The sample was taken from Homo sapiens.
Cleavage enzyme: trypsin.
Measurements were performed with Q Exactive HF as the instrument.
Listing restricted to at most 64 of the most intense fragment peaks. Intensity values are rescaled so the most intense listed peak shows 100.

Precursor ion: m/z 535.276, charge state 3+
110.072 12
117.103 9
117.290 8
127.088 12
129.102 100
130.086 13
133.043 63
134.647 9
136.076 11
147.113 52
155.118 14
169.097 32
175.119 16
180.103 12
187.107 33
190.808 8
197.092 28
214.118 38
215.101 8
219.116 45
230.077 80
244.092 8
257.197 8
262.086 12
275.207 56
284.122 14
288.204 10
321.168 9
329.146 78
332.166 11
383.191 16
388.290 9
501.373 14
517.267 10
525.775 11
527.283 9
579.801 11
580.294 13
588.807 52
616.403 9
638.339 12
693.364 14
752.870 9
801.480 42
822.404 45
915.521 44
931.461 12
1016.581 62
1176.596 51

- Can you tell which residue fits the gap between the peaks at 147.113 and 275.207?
  The distance between the peaks is 128.094, which fits the residue mass of lysine (K), 128.095.

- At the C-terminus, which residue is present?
  K = lysine.

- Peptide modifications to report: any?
  Yes, the following: carbamidomethylation on C5.

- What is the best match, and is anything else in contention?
  VNDVC[Carbamidomethyl]TNGQDLIKK
Estimated confidence: almost certain

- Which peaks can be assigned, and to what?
  129.10 → y1-H2O
130.09 → y1-NH3
133.04 → C(cam) immonium
147.11 → y1
187.11 → int. DV-CO
197.09 → b2-NH3
214.12 → b2
215.10 → int. DV
230.08 → int. ND
244.09 → int. QD
257.20 → y2-H2O
262.09 → int. C[Carbamidomethyl]T
275.21 → y2
329.15 → b3
388.29 → y3
501.37 → y4
579.80 → y10-H2O++
580.29 → y10-NH3++
588.81 → y10++
616.40 → y5
638.34 → y11++
752.87 → y13++
801.48 → y7
915.52 → y8
1016.58 → y9
1176.60 → y10

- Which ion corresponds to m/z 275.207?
  m/z 275.207 is assigned as y2, that is, the last 2 residues (KK), charge 1+.